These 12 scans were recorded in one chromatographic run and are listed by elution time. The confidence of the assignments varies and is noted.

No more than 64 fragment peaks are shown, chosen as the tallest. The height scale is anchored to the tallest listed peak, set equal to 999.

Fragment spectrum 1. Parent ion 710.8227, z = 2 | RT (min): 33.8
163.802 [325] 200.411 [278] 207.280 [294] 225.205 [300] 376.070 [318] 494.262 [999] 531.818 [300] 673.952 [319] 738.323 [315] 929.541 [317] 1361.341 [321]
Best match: YNNYKEDPYSK
Est. probability: 0.60
Observed mass: 1419.631 Da
What each peak is:
| m/z | ion |
|---|---|
| 494.262 | y4 |
| 738.323 | y6 |

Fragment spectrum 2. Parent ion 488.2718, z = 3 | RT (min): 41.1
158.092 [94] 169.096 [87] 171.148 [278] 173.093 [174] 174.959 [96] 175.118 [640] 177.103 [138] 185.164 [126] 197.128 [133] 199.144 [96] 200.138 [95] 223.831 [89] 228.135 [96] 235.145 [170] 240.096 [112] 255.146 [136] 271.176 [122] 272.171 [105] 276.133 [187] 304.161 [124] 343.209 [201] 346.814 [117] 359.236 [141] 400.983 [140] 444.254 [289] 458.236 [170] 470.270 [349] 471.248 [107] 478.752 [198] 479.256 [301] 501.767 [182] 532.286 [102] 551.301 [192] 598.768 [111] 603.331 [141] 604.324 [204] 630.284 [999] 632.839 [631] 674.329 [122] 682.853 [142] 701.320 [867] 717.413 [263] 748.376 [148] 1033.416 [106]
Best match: VVYVDGKEEIRR
Est. probability: 0.90
Theoretical neutral mass: 1461.7940 Da
Taxon: Mus musculus
Observed mass: 1461.794 Da
What each peak is:
| m/z | ion |
|---|---|
| 158.092 | y1-NH3 |
| 171.148 | a2 |
| 175.118 | y1 |
| 199.144 | b2 |
| 444.254 | y7 2+ |
| 501.767 | y8 2+ |
| 551.301 | y9 2+ |
| 632.839 | y10 2+ |

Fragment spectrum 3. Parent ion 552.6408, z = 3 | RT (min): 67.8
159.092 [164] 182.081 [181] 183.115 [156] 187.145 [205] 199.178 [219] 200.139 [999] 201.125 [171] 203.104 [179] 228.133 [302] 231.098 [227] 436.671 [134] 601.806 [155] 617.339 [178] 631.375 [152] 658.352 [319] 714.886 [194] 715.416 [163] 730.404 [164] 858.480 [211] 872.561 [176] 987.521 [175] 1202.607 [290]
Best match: NILLTNEQLENARK
Est. probability: 0.90
Theoretical neutral mass: 1654.9002 Da
Taxon: Mus musculus
Observed mass: 1654.901 Da
What each peak is:
| m/z | ion |
|---|---|
| 200.139 | a2 |
| 228.133 | b2 |
| 601.806 | y10 2+ |
| 617.339 | y5 |
| 658.352 | y11 2+ |
| 714.886 | y12 2+ |
| 858.480 | y7 |
| 987.521 | y8 |
| 1202.607 | y10 |

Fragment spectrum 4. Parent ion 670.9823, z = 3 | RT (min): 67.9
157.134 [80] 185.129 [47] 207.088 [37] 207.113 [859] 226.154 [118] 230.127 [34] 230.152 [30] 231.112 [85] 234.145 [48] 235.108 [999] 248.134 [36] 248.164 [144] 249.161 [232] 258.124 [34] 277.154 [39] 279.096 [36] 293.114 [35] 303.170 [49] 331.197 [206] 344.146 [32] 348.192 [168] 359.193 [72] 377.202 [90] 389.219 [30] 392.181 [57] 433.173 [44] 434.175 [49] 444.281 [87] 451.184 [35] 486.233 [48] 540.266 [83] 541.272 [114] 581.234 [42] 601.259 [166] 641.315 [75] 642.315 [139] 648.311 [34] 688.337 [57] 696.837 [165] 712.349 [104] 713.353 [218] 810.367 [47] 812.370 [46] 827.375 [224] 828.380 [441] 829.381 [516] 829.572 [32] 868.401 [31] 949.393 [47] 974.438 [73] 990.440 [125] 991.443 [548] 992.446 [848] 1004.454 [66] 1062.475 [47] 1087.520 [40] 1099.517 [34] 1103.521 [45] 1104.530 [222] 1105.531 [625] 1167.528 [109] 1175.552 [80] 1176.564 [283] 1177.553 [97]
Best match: QFLDDPKYSNDEDLPSK
Est. probability: 0.90
Theoretical neutral mass: 2009.9218 Da
Observed mass: 2009.925 Da
What each peak is:
| m/z | ion |
|---|---|
| 234.145 | y2 |
| 258.124 | b2-H2O |
| 331.197 | y3 |
| 389.219 | b3 |
| 444.281 | y4 |
| 486.233 | b4-H2O |
| 601.259 | b5-H2O |
| 648.311 | y11 2+ |
| 696.837 | y12 2+ |
| 868.401 | y15 2+ |
| 1004.454 | y9 |
| 1167.528 | y10 |

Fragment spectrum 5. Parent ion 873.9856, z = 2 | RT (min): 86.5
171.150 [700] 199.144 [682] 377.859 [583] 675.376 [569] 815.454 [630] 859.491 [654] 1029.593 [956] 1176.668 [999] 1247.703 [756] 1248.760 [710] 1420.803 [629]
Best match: VVEATAFGLGKEDAVLK
Est. probability: 0.90
Theoretical neutral mass: 1745.9564 Da
Taxon: Mus musculus
Observed mass: 1745.957 Da
What each peak is:
| m/z | ion |
|---|---|
| 171.150 | a2 |
| 199.144 | b2 |
| 815.454 | y16-H2O 2+ |
| 859.491 | y8 |
| 1029.593 | y10 |
| 1176.668 | y11 |
| 1247.703 | y12 |

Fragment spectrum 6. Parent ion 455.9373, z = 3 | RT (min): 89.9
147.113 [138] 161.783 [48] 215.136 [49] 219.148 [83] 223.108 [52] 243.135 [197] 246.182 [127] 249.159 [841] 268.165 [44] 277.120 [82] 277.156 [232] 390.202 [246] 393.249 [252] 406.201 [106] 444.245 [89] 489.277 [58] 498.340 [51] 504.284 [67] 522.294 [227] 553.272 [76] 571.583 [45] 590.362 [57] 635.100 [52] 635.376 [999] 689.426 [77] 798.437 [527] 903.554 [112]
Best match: VSYLTLVTDKVK
Est. probability: 0.90
Theoretical neutral mass: 1364.7915 Da
Taxon: Mus musculus
Observed mass: 1364.790 Da
What each peak is:
| m/z | ion |
|---|---|
| 147.113 | y1 |
| 246.182 | y2 |
| 689.426 | y6 |
| 903.554 | y8 |
Likely co-fragmented peptide: LYIEFVK (2+), giving b2 277.156, y3 393.249, y4 522.294, y5 635.376, y6 798.437

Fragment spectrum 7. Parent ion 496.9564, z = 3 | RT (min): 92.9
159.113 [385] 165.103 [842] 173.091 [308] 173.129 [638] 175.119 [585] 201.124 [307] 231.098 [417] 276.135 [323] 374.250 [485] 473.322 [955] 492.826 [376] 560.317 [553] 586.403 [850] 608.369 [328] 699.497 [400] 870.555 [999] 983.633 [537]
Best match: FQTELGNLLVAKR
Est. probability: 0.99
Theoretical neutral mass: 1487.8460 Da
Taxon: Mus musculus
Observed mass: 1487.847 Da
What each peak is:
| m/z | ion |
|---|---|
| 175.119 | y1 |
| 231.098 | internal TE |
| 276.135 | b2 |
| 374.250 | y3 |
| 473.322 | y4 |
| 586.403 | y5 |
| 699.497 | y6 |
| 870.555 | y8 |
| 983.633 | y9 |

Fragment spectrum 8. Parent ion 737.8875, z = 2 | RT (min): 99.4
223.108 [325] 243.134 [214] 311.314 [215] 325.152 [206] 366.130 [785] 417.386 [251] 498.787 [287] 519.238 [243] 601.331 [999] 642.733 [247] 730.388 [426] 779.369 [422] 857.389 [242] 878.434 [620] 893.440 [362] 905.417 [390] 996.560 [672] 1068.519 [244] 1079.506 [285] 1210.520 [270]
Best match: SYDLPHLQNFIK
Est. probability: 0.90
Theoretical neutral mass: 1473.7616 Da
Taxon: Mus musculus
Observed mass: 1473.760 Da
What each peak is:
| m/z | ion |
|---|---|
| 223.108 | a2 |
| 366.130 | b3 |
| 498.787 | y8 2+ |
| 996.560 | y8 |
| 1068.519 | b9 |
Likely co-fragmented peptide: FFDHSGTLVMDAYEPEISR (3+), giving y5 601.331, y7 893.440, b8 905.417, y9 1079.506

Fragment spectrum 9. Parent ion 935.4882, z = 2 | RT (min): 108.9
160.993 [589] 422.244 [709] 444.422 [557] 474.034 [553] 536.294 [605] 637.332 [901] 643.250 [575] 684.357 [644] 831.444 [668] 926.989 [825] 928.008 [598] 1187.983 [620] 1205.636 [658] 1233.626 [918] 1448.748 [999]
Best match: DRLVAEFTTSLTNFQK
Est. probability: 0.90
Theoretical neutral mass: 1868.9632 Da
Taxon: Mus musculus
Observed mass: 1868.962 Da
What each peak is:
| m/z | ion |
|---|---|
| 422.244 | y3 |
| 637.332 | y5 |
| 684.357 | b6 |
| 831.444 | b7 |
| 926.989 | p-NH3 2+ |
| 1233.626 | b11 |
| 1448.748 | b13 |

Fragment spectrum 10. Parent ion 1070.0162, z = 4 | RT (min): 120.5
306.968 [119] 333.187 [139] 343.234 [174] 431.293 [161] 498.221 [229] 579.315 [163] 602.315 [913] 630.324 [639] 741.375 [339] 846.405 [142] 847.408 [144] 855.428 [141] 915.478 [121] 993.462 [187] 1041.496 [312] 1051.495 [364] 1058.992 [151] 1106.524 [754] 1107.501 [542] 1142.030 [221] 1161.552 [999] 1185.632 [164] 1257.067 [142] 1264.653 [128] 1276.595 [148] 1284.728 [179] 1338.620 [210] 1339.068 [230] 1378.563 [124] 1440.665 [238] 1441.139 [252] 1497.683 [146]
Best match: ISGLGGM[+15.9949]KPNTLVLGFYDDAPPQDHFLTDPAFSEPAEGTR
Est. probability: 0.90
Theoretical neutral mass: 4276.0423 Da
Taxon: Mus musculus
Observed mass: 4276.036 Da
What each peak is:
| m/z | ion |
|---|---|
| 333.187 | y3 |
| 630.324 | y6 |
| 846.405 | y8 |
| 847.408 | y8 iso1 |
| 993.462 | y9 |
| 1106.524 | y20 2+ |
| 1142.030 | y21 2+ |
| 1161.552 | y11 |
| 1185.632 | b12 |
| 1257.067 | y23 2+ |
| 1276.595 | y12 |
| 1338.620 | y24 2+ |
| 1440.665 | y26 2+ |

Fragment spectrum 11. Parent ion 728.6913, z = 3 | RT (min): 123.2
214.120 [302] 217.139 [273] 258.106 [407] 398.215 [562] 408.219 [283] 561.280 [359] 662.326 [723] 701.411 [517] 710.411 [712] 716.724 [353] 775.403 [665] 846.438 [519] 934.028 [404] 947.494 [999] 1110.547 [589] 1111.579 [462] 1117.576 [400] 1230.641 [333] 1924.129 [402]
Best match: SSGPEFLQEVYTAITYHNK
Est. probability: 0.90
Theoretical neutral mass: 2183.0535 Da
Taxon: Mus musculus
Observed mass: 2183.052 Da
What each peak is:
| m/z | ion |
|---|---|
| 258.106 | internal QE |
| 398.215 | y3 |
| 561.280 | y4 |
| 662.326 | y5 |
| 775.403 | y6 |
| 846.438 | y7 |
| 947.494 | y8 |
| 1110.547 | y9 |

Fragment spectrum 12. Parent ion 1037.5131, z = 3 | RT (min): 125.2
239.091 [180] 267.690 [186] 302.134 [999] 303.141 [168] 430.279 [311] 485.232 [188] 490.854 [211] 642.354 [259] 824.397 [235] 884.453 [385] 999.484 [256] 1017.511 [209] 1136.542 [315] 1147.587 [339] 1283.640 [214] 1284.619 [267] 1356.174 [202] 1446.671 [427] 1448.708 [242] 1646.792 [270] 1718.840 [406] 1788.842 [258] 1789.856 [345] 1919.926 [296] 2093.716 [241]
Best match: SVDVTNTTFLLMAASIYFHDQNPDAALR
Est. probability: 0.90
Theoretical neutral mass: 3109.5179 Da
Taxon: Mus musculus
Observed mass: 3109.517 Da
What each peak is:
| m/z | ion |
|---|---|
| 302.134 | b3 |
| 430.279 | y4 |
| 642.354 | y6 |
| 884.453 | y8 |
| 999.484 | y9 |
| 1136.542 | y10 |
| 1446.671 | y12 |
| 1646.792 | y14 |
| 1788.842 | y16 |
| 1789.856 | y16 iso1 |
| 1919.926 | y17 |

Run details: In terms of species, the sample is from Mus musculus. The digesting enzyme was trypsin. Acquisition details: instrument Orbitrap Exploris 480, fragmentation HCD.